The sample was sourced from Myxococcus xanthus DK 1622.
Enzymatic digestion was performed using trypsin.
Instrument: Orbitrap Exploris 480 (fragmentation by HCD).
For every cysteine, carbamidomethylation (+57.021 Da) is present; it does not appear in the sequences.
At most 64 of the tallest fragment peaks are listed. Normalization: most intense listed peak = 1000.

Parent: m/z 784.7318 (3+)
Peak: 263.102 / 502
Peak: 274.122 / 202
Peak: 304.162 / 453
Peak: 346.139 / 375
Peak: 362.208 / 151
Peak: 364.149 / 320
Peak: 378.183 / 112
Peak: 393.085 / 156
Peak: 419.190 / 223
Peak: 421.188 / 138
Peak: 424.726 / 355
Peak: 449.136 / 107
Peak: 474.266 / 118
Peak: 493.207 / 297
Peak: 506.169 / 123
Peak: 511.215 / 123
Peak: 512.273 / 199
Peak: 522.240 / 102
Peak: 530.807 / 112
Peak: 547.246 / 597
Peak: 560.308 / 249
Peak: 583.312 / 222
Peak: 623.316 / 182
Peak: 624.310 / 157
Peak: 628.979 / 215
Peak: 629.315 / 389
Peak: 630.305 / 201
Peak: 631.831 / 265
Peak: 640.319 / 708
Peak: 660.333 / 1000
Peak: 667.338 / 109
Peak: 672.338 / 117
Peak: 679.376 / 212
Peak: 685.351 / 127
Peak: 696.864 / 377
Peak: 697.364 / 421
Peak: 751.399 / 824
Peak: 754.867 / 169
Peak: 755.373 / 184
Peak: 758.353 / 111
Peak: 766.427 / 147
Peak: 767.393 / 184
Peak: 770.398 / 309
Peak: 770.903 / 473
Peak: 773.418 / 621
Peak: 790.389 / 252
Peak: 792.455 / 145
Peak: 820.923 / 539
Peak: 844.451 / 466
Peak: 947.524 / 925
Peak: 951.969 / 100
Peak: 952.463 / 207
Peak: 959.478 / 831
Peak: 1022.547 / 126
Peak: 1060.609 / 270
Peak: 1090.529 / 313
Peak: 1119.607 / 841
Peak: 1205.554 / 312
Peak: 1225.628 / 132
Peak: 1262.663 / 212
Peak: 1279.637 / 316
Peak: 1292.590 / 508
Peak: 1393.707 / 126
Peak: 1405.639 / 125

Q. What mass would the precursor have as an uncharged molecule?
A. 2351.174 Da, where the mass equals 3 times (m/z − 1.00728).

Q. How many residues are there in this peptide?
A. Number of residues: 21.

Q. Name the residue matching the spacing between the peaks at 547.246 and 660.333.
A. A difference of 113.087 is observed; it matches leucine or isoleucine (L/I), residue mass 113.084.

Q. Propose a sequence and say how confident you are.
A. KPVEEPAPVLSDMDALLQDER
How sure: 99%

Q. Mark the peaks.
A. 660.333: y5; 947.524: b9; 959.478: y8; 751.399: b7; 773.418: y6; 547.246: y4; 1292.590: y11; 844.451: y7; 304.162: y2; 697.364: b13^2; 424.726: b8^2; 1090.529: y9; 1205.554: y10; 1060.609: b10; 631.831: b12^2; 790.389: b15^2; 419.190: y3; 583.312: b5; 1262.663: b12; 274.122: y4^2; 512.273: internal-PVLSD; 755.373: b14^2 M+1; 623.316: b12-NH3^2; 754.867: b14^2; 1393.707: b13; 474.266: b9^2; 530.807: b10^2; 449.136: internal-SDMD